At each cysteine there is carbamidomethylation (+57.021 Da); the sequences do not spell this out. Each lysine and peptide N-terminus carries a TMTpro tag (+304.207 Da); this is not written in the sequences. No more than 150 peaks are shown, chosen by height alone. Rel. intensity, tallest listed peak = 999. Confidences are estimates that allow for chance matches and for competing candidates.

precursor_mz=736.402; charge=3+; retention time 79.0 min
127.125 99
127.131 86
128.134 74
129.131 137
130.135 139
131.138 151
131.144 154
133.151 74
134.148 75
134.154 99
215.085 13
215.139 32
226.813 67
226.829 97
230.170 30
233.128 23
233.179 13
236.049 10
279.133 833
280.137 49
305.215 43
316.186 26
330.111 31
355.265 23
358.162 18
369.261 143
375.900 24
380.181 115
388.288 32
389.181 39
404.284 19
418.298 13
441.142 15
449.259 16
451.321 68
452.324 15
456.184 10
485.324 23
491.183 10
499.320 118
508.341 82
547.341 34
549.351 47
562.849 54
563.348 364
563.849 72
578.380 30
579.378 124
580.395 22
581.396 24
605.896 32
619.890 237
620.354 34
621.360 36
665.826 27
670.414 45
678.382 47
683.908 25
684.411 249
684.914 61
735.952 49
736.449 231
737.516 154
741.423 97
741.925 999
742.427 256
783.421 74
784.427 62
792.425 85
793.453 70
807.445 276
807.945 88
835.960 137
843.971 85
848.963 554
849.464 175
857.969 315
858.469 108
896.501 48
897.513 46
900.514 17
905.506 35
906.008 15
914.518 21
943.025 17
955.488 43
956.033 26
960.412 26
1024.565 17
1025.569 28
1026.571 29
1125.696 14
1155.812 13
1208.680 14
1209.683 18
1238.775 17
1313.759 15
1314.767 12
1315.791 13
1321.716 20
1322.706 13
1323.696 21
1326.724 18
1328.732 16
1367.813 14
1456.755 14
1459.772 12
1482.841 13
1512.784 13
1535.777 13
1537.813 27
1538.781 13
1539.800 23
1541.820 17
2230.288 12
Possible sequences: {"KPYQLEDMTITPY": "almost certain"}
Modified residues: only the fixed ones
Calculated monoisotopic mass: 2206.1841 Da
Intensity explained: 69%
Bonds covered: 10 of 12
Protein: Metallo-beta-lactamase superfamily protein (Bd3353, Q6MI25)
Residues: 173-185
Protein's organism: Bdellovibrio bacteriovorus
Precursor neutral mass: 2206.184 Da
Marked peaks: 127.125 is reporter ion, 127.131 is reporter ion, 128.134 is reporter ion, 129.131 is reporter ion, 130.135 is reporter ion, 131.138 is reporter ion, 131.144 is reporter ion, 133.151 is reporter ion, 134.148 is reporter ion, 134.154 is reporter ion, 215.139 is internal-TI, 279.133 is y2, 280.137 is y2 13C, 305.215 is tag ion, 316.186 is internal-TIT, 358.162 is internal-LED, 369.261 is b1++, 380.181 is y3, 389.181 is internal-PYQ, 499.320 is b3++, 563.348 is b4++, 563.849 is b4++ 13C, 619.890 is b5++, 684.411 is b6++, 684.914 is b6++ 13C, 741.925 is b7++, 742.427 is b7++ 13C, 807.445 is b8++, 807.945 is b8++ 13C, 848.963 is b9-H2O++, 849.464 is b9-H2O++ 13C, 857.969 is b9++, 858.469 is b9++ 13C, 905.506 is b10-H2O++, 906.008 is b10-H2O++ 13C, 914.518 is b10++, 956.033 is b11-H2O++, 1125.696 is b4, 1238.775 is b5, 1367.813 is b6, 1482.841 is b7

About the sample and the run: Protein digestion was performed with trypsin. Note that the instrument was Orbitrap Fusion Lumos.